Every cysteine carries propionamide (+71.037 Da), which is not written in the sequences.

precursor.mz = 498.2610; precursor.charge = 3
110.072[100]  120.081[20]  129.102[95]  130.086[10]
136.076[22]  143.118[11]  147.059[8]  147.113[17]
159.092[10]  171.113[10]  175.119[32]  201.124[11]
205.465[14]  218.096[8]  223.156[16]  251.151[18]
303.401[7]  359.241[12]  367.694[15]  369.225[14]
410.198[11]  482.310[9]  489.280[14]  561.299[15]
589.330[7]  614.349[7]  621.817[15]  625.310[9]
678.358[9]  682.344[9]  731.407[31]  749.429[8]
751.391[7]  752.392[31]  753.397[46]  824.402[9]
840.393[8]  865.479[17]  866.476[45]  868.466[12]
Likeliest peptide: HLSLCHGLSDLAR (0.99)
Modified residues: only the fixed ones; Elemental formula: C63H105N21O19S; Intensity explained: 36%; Bond coverage: 8 of 12; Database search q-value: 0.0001; From protein: Cleavage and polyadenylation specificity factor subunit 2 (CPSF2, Q9P2I0); Residues: 307-319; Observed mass: 1491.761 Da; Residues the ladder does not order: S3-C5, S9-D10, L11-A12
Peak annotations:
110.072[100](Imm-H)  120.081[20](n/a)  129.102[95](n/a)  130.086[10](n/a)
136.076[22](n/a)  143.118[11](n/a)  147.059[8](n/a)  147.113[17](n/a)
159.092[10](n/a)  171.113[10](n/a)  175.119[32](y_1)  201.124[11](n/a)
205.465[14](n/a)  218.096[8](n/a)  223.156[16](a_2)  251.151[18](b_2)
303.401[7](n/a)  359.241[12](y_3)  367.694[15](n/a)  369.225[14](n/a)
410.198[11](b_7++)  482.310[9](n/a)  489.280[14](n/a)  561.299[15](y_5)
589.330[7](n/a)  614.349[7](n/a)  621.817[15](y_11++)  625.310[9](b_5)
678.358[9](y_12++)  682.344[9](n/a)  731.407[31](y_7)  749.429[8](n/a)
751.391[7](n/a)  752.392[31](n/a)  753.397[46](n/a)  824.402[9](n/a)
840.393[8](n/a)  865.479[17](n/a)  866.476[45](n/a)  868.466[12](y_8)

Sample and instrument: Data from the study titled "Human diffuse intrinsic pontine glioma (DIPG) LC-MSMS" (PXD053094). Taxonomy: Homo sapiens. Conditions of this sample: material: anti-Flag immunoprecipitate from whole-cell lysate; extract: Flag affinity pull-down, SDS-PAGE gel bands. The protease here was trypsin. Mass spectrometer Q Exactive HF, fragmentation HCD.